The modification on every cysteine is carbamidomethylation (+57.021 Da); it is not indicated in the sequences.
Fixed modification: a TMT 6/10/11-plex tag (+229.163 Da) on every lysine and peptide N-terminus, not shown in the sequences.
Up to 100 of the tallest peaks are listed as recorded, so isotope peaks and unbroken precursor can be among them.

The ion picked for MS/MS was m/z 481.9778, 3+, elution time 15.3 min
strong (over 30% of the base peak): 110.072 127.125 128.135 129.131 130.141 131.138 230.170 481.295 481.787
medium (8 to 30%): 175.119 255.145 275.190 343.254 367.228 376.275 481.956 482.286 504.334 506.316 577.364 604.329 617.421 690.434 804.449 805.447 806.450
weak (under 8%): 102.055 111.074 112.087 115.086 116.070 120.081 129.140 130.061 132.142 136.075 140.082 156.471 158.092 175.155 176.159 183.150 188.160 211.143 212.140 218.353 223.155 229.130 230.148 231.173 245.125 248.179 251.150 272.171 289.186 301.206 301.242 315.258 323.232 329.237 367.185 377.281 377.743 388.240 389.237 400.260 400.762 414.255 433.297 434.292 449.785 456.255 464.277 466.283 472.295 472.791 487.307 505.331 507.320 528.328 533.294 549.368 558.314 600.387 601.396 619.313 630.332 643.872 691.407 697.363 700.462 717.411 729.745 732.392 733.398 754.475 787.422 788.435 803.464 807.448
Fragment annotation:
| m/z | ion |
|---|---|
| 376.28 | y1 |
| 504.33 | y2 |
| 617.42 | y3 |
| 754.48 | y4 |
| 377.74 | y4++ |
| 367.23 | b1 |
| 464.28 | b2 |
| 577.36 | b3 |
| 289.19 | b3++ |
| 414.26 | b5++ |
| 487.31 | y2-NH3 |
| 600.39 | y3-NH3 |
| 549.37 | a3 |
| 110.07 | imm(H) |
| 230.17 | intact tag |
| 127.13 | reporter ion |
| 128.14 | reporter ion |
| 129.13 | reporter ion |
| 129.14 | reporter ion |
| 130.14 | reporter ion |
| 131.14 | reporter ion |
| 111.07 | imm(H) isotope |
| 132.14 | reporter ion isotope |
| 231.17 | intact tag isotope |
| 377.28 | y1 isotope |
Best match: HPLLHIQK [0.99]
Modifications: only the fixed ones
Precursor mass error: -0.8 ppm
Backbone bonds with an ion: 7 of 7
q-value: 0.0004
Source protein: Endoplasmic reticulum resident protein 44 (ERP44, A0A8V0XZJ3)
Species: Gallus gallus
Neutral mass: 1442.912 Da
Order not shown by the fragments: none

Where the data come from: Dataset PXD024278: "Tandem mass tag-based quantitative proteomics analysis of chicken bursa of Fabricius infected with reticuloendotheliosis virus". Organism: Gallus gallus. Experimental condition: strain: specific-pathogen-free chicken; material: bursa of Fabricius; fraction: 5. The protease used was trypsin. The mass spectrometer used was Q Exactive Plus, with HCD as the fragmentation method.